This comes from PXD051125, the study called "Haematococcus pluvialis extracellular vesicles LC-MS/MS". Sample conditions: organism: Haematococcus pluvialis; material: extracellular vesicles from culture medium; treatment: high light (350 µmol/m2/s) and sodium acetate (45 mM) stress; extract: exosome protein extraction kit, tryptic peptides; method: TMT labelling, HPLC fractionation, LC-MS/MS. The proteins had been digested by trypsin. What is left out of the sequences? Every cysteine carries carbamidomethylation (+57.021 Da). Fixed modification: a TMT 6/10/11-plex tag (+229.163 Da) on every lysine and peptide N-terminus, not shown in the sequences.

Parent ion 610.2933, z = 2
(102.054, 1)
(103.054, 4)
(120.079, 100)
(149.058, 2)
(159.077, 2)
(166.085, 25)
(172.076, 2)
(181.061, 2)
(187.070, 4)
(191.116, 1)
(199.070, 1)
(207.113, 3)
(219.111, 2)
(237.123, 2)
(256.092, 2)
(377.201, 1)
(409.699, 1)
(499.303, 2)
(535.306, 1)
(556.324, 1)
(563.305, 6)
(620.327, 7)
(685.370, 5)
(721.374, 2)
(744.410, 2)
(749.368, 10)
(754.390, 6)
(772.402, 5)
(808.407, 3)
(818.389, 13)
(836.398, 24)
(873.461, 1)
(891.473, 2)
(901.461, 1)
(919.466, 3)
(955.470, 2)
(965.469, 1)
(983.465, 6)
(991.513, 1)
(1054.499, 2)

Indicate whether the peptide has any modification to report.
Yes. Modification entry: oxidation on M1.

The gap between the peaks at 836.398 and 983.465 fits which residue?
Gap: 147.067 | Match: phenylalanine (F) | Residue mass: 147.068

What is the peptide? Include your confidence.
M[Oxidation]SVGESFAF
Reliability: confident

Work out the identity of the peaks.
- 120.08: Imm-F
- 166.09: y1
- 836.40: b6
- 818.39: b6-18
- 749.37: b5
- 620.33: b4
- 983.47: b7
- 563.31: b3
- 685.37: b5-64
- 772.40: b6-64
- 187.07: int GE
- 919.47: b7-64
- 808.41: a6
- 955.47: a7
- 499.30: b3-64
- 721.37: a5
- 1054.50: b8
- 219.11: y2-18
- 237.12: y2
- 159.08: int GE-28
- 102.05: Imm-E
- 965.47: b7-18
- 535.31: a3
- 377.20: b1
- 556.32: b4-64

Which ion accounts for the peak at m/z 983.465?
Peak at m/z 983.465, assigned b7: the first 7 residues (MSVGESF), charge 1+.

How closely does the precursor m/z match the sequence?
theoretical_mz=610.2970; error=-6.0 ppm.

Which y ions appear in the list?
y1 and y2.